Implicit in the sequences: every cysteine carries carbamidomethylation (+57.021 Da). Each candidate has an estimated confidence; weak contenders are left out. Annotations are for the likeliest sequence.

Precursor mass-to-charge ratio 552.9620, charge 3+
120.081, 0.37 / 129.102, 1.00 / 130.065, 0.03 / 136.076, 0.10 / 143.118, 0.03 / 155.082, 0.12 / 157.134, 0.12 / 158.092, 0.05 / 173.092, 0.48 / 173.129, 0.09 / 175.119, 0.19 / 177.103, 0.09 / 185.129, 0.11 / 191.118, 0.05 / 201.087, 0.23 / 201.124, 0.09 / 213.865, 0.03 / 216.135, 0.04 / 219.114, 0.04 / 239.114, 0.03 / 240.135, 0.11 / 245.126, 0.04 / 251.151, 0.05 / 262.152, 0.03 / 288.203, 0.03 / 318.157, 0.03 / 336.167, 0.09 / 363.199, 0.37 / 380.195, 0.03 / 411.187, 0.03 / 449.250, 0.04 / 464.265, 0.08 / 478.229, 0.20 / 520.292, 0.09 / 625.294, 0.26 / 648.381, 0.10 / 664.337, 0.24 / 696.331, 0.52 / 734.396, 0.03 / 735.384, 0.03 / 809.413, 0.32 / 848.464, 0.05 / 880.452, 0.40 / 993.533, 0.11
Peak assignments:
175.119 → y1
262.152 → y2
363.199 → y3
478.229 → y4
625.294 → y5
696.331 → y6
809.413 → y7
880.452 → y8
993.533 → y9
201.087 → b2
664.337 → b6
848.464 → b8
158.092 → y1-NH3
245.126 → y2-NH3
173.092 → a2
157.134 → internal LA-CO
185.129 → internal LA
191.118 → internal AF-CO
219.114 → internal AF
239.114 → internal TH
251.151 → internal HL
318.157 → internal PTH-H2O
336.167 → internal PTH
449.250 → internal PTHL
464.265 → internal KPTH
120.081 → imm. F
Proposed peptide: AEKPTHLAIAFDTSR, probability 99%
PTMs: none
Monoisotopic mass: 1655.8631 Da
Precursor mass error: +0.6 ppm
Bonds covered: 10 of 14
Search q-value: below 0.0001
Precursor neutral mass: 1655.864 Da

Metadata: The sample analysed here came from Microbacterium sp. The study examines the proteome of Microbacterium sp. HG3 exposed to 10 µM uranyl nitrate compared with unexposed control cultures. Samples were taken 30 min, 4 h and 24 h after exposure, and spectra were searched against a protein database derived from the strain's complete genome. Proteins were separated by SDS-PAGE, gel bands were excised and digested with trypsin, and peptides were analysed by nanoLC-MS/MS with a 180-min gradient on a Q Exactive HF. Proteolysis: trypsin. Analysis was carried out on Q Exactive HF.